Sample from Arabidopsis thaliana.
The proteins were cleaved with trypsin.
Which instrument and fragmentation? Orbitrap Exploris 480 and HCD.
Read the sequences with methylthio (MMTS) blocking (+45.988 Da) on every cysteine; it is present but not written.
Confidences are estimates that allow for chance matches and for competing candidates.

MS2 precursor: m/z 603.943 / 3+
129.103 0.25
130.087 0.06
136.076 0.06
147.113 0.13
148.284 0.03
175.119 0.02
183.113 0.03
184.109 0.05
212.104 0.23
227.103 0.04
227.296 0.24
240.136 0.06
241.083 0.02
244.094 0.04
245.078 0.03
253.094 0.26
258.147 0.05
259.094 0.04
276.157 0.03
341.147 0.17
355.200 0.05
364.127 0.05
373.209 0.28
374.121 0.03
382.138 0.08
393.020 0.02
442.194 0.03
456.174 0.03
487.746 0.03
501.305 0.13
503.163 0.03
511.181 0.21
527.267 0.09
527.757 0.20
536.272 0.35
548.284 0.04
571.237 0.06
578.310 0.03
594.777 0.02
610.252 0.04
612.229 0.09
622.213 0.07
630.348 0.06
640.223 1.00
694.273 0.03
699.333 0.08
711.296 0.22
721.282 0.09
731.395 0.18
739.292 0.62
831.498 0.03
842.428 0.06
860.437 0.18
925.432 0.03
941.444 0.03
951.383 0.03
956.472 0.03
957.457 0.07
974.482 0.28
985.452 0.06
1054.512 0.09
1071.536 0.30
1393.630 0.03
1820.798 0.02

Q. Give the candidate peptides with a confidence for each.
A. HDEEEVPNETEKPEK [very strong, 99%]

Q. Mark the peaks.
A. y1-H2O+ at 129.103, y1-NH3+ at 130.087, y1+ at 147.113, internal PN-CO at 184.109, internal PN at 212.104, internal PE at 227.103, internal EE-H2O at 241.083, internal NE at 244.094, internal DE at 245.078, b2+ at 253.094, y2-H2O+ at 258.147, internal EE at 259.094, y2+ at 276.157, internal PNE at 341.147, y3-H2O+ at 355.200, b3-H2O+ at 364.127, y3+ at 373.209, internal DEE at 374.121, b3+ at 382.138, internal PNET at 442.194, y8++ at 487.746, y4+ at 501.305, internal DEEE at 503.163, b4+ at 511.181, y9-H2O++ at 527.267, y9-NH3++ at 527.757, y9++ at 536.272, internal PNETE at 571.237, a5+ at 612.229, b5-H2O+ at 622.213, y5+ at 630.348, b5+ at 640.223, internal PNETEK at 699.333, a6+ at 711.296, b6-H2O+ at 721.282, y6+ at 731.395, b6+ at 739.292, y7-H2O+ at 842.428, y7+ at 860.437, y8-H2O+ at 956.472, y8-NH3+ at 957.457, y8+ at 974.482, y9-NH3+ at 1054.512, y9+ at 1071.536

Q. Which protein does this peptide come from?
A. PWWP domain-containing protein 3 (PDP3, Q9FNE4), residues 828 to 842; it is shared, with other genes numbering 3.

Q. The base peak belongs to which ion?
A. mz=640.223; ion=b5+; description=the first 5 residues (HDEEE), charge 1+

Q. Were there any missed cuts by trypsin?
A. Count: 0.

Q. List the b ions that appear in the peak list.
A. b2, b3, b4, b5 and b6.